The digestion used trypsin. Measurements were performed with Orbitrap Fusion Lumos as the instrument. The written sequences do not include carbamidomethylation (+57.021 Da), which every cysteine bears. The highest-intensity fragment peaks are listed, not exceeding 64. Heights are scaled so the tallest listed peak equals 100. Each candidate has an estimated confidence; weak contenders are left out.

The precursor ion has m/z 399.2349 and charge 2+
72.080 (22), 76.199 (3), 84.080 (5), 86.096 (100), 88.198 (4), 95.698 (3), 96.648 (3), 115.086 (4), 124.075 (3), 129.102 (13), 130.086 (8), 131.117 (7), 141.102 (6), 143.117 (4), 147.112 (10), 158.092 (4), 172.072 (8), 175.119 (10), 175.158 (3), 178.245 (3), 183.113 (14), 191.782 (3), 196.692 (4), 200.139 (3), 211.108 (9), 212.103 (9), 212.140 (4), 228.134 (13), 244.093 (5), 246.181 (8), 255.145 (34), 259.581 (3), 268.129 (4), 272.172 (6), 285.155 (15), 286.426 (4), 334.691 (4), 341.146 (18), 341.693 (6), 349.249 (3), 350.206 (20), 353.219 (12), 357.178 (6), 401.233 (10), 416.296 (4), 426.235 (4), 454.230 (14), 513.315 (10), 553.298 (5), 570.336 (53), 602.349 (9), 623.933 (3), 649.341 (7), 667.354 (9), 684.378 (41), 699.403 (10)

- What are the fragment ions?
  y1 +R (175.119) | y2 +P (272.172) | y5 +LGA (513.315) | y6 +G (570.336) | y7 +N (684.378) | b2 +IN (228.134) | b3 +G (285.155) | y1-NH3 (158.092) | y2-NH3 (255.145) | y7-NH3 (667.354) | b2-NH3 (211.108) | b3-NH3 (268.129) | a2 (200.139) | internal NG (172.072) | imm(L/I) (86.096)

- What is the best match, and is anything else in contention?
  INGLGAPR (0.99)

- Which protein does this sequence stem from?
  Glycosyl transferase (CUB97_02280, A0A2M8M7L8), residues 404 to 411; number of other genes with the same peptide: 12.

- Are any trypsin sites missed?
  Missed cleavages: none.

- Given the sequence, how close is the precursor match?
  Expected m/z 399.2350; deviation -0.4 ppm.